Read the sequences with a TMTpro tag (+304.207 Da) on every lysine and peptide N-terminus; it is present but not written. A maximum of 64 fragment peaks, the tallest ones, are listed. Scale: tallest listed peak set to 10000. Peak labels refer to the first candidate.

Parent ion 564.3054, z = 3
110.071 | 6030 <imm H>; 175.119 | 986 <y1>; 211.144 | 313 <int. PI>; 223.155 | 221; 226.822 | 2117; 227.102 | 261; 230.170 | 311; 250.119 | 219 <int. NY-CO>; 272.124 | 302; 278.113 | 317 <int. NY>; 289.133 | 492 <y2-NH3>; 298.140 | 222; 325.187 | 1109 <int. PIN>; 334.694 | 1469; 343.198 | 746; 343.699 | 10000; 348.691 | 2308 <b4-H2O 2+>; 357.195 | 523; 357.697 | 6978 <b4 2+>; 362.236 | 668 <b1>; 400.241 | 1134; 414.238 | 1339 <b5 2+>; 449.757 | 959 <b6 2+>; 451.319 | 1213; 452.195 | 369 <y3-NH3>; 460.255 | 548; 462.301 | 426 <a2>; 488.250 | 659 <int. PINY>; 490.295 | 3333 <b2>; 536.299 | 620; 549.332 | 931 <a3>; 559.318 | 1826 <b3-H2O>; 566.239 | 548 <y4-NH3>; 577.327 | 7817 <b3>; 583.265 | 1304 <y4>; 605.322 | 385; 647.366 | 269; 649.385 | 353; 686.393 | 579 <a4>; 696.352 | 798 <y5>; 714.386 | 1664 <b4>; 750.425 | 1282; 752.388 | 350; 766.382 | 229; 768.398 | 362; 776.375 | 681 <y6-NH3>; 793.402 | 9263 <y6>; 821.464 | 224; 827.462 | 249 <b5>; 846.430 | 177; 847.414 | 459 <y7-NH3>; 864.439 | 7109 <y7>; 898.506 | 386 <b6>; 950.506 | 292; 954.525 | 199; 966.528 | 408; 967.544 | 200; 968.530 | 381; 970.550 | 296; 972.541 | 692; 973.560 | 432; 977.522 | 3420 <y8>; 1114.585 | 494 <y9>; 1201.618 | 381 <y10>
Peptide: GQSHLAPINYMR (confidence 0.99)
Molecular formula: C68[13C]7H120N20[15N]2O20S; Calculated mass: 1689.8945 Da; Error: -0.1 ppm; Backbone bonds with an ion: 9 of 11; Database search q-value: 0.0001; Precursor neutral mass: 1689.894 Da; Order not fixed by the main ion series: N9-M11

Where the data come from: Digestion was done with trypsin. Source instrument: Orbitrap Fusion Lumos.